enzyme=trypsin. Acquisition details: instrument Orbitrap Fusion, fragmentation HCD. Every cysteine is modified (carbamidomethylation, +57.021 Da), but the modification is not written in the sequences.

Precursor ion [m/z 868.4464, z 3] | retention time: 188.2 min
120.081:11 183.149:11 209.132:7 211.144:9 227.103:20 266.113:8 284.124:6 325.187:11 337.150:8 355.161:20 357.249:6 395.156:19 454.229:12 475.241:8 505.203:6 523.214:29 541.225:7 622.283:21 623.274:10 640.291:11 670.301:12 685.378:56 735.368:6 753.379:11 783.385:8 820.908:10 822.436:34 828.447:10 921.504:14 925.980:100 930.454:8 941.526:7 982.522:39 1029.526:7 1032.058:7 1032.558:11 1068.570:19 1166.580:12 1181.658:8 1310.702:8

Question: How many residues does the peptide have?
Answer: The peptide has 22 residues.

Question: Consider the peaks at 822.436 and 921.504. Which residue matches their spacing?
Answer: Difference 99.068, in line with valine (V) (residue mass 99.068).

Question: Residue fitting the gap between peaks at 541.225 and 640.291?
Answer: The step is 99.066; valine (V) has residue mass 99.068 and matches it.

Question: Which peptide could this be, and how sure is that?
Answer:
1. EGPEQVIPINSEELFVHPLWNR - near certain, 99%

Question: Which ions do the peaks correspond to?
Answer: 475.24 = y(3), 685.38 = y(5), 822.44 = y(6), 921.50 = y(7), 1068.57 = y(8), 1181.66 = y(9), 1310.70 = y(10), 820.91 = y(13) 2+, 925.98 = y(15) 2+, 982.52 = y(16) 2+, 1032.06 = y(17) 2+, 284.12 = b(3), 541.23 = b(5), 640.29 = b(6), 753.38 = b(7), 266.11 = b(3)-H2O, 395.16 = b(4)-H2O, 523.21 = b(5)-H2O, 622.28 = b(6)-H2O, 735.37 = b(7)-H2O, 183.15 = IP-CO internal, 211.14 = IP internal, 227.10 = PE internal, 325.19 = PIN internal, 337.15 = PEQ-H2O internal, 355.16 = PEQ internal, 454.23 = PEQV internal, 670.30 = PINSEE internal, 120.08 = imm. F, 1032.56 = y(17) 2+ 13C

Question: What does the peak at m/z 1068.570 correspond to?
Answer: The identity of the m/z 1068.570 peak is y(8): the last 8 residues (FVHPLWNR), charge 1+.

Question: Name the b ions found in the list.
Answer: b3, b5, b6 and b7.